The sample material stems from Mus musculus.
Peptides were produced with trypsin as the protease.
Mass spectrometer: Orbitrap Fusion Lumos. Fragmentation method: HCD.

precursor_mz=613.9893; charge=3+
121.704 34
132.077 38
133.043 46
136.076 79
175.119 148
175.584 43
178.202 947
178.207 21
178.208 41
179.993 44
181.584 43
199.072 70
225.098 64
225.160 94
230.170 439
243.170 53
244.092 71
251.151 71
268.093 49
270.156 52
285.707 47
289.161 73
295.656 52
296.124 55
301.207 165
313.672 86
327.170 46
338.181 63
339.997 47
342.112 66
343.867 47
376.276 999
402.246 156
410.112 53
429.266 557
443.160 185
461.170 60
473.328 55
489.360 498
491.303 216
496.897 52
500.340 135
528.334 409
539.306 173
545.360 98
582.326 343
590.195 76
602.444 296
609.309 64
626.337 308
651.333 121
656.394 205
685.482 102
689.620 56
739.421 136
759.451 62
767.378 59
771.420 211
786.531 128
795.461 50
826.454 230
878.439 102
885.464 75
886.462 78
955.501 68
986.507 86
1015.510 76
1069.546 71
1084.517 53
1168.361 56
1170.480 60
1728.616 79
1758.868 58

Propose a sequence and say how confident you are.
(tmt)-AQVQDNESLSHLNR
Certainty: 99%

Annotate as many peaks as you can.
y1	175.12
y2	289.16
y3	402.25
y4	539.31
y4(2+)	270.16
y5	626.34
y5(2+)	313.67
y6	739.42
y7	826.45
y8	955.50
y9	1069.55
b1	301.21
b2	429.27
b3	528.33
b4	656.39
b5	771.42
b6	885.46
y5-NH3	609.31
b8-NH3	1084.52
a3	500.34
int. LSH	338.18
tag ion	230.17
b6 iso1	886.46

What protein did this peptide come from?
Golgin subfamily A member 2 (Golga2, Q921M4), residues 485 to 498.

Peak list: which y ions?
y1, y2, y3, y4, y5, y6, y7, y8 and y9.

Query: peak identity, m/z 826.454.
m/z 826.454 corresponds to y7, i.e. the last 7 residues (SLSHLNR), charge 1+.

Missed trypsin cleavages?
Missed sites: 0.